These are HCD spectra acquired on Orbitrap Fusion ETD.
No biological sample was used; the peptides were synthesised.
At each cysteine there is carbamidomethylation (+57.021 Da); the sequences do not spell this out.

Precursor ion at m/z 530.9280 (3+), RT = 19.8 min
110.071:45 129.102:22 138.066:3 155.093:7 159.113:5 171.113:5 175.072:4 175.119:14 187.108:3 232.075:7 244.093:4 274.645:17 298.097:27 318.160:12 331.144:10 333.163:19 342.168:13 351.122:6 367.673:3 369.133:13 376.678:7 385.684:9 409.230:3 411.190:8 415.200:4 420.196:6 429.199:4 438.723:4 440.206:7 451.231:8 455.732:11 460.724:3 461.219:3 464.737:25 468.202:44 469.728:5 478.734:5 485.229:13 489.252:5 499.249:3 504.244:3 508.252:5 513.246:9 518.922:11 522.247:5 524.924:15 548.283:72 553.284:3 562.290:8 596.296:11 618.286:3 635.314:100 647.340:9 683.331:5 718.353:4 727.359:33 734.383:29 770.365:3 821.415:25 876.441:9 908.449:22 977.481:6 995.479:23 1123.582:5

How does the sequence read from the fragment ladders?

Neutral mass 1589.762 Da (precursor m/z 530.9280, 3+).

y ions read from the C-terminal end; the starting point is water plus a proton (19.018):
y1 175.119: +156.101 = R
y3 451.231: +276.112 = maybe E + F; order not shown
y4 548.283: +97.052 = P
y5 635.314: +87.031 = S
y6 734.383: +99.069 = V
y7 821.415: +87.032 = S
y8 908.449: +87.034 = S
y9 995.479: +87.030 = S
y10 1123.582: +128.103 = K
MH+ minus the last y ion: 467.19 = a gap that this step does not resolve

Stepping through the b ions from the N-terminus, beginning from a proton (1.007):
b2 298.097: +297.090 = maybe C(+57.02) + H; order not shown
b3 369.133: +71.036 = A
b4 468.202: +99.069 = V
b5 596.296: +128.094 = K
b6 683.331: +87.035 = S
b7 770.365: +87.034 = S

These singly charged ions give only part of the sequence: <297.090>AVKSSSVSP<276.112>R.

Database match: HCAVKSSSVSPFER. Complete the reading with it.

297.090 = HC(+57.02) (calculated 297.090)
276.112 = FE (calculated 276.111)
Calculated mass 1589.762 Da; observed 1589.762 Da.

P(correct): 0.99
Annotated peaks: 110.071 is H immonium, 159.113 is SV-CO internal, 171.113 is AV internal, 175.072 is SS internal, 175.119 is y1, 187.108 is SV internal, 232.075 is CA internal, 274.645 is y4++, 298.097 is b2, 318.160 is y5++, 331.144 is CAV internal, 333.163 is b6-H2O++, 342.168 is b6++, 351.122 is b3-H2O, 369.133 is b3, 376.678 is b7-H2O++, 385.684 is b7++, 420.196 is b8-H2O++, 429.199 is b8++, 440.206 is a4, 451.231 is y3, 468.202 is b4, 469.728 is b9-H2O++, 478.734 is b9++, 513.246 is b10-H2O++, 522.247 is b10++, 524.924 is parent-H2O+++, 548.283 is y4, 553.284 is y10-H2O++, 562.290 is y10++, 596.296 is b5, 618.286 is y5-NH3, 635.314 is y5, 647.340 is y12++, 683.331 is b6, 718.353 is y13-H2O++, 727.359 is y13++, 734.383 is y6, 770.365 is b7, 821.415 is y7, 908.449 is y8, 995.479 is y9, 1123.582 is y10